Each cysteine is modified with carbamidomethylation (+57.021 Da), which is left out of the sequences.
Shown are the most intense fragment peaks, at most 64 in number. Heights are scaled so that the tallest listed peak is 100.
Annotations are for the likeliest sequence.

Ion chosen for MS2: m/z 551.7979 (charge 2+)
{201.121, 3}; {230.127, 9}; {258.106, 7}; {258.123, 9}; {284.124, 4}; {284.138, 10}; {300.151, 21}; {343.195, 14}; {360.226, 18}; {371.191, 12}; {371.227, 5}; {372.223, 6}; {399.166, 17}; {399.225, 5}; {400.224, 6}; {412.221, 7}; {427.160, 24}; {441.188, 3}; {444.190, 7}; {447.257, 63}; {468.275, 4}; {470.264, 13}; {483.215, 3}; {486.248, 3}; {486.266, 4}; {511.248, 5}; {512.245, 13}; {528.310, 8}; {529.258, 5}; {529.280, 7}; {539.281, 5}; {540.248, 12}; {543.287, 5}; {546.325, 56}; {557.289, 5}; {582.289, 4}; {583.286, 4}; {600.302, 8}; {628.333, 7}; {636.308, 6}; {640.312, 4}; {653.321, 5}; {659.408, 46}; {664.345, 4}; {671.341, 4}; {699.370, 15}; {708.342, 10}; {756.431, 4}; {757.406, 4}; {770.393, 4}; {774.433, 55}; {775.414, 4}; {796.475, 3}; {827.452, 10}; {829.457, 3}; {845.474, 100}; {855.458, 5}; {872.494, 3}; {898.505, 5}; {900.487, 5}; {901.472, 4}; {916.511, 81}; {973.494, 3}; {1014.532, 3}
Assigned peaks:
m/z 845.474: y8
m/z 916.511: y9
m/z 447.257: y4
m/z 546.325: y5
m/z 774.433: y7
m/z 659.408: y6
m/z 360.226: y3
m/z 343.195: y3-17
m/z 371.191: internal-AADL
m/z 827.452: y8-18
m/z 258.123: b2
m/z 230.127: a2
m/z 528.310: y5-18
m/z 444.190: b4
m/z 258.106: internal-AAD
m/z 543.287: prec-17^2
m/z 399.225: internal-ADLV
m/z 898.505: y9-18
m/z 757.406: y7-17
m/z 756.431: y7-18
Candidate: WAADLVSNVK
Assignment confidence: 0.99
Elemental formula: C50H79N13O15
Theoretical neutral mass: 1101.5819 Da
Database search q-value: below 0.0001
Source protein: UPF0744 protein C106.03 (SPBC106.03, Q9URV8)
Organism: Schizosaccharomyces pombe

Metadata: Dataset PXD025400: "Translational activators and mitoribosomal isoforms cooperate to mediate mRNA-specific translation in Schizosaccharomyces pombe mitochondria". The material is from Schizosaccharomyces pombe 927. Recorded for this sample: material: mitochondria; extract: anti-cMyc immunoprecipitate. For digestion, trypsin was used. Source instrument: timsTOF Pro.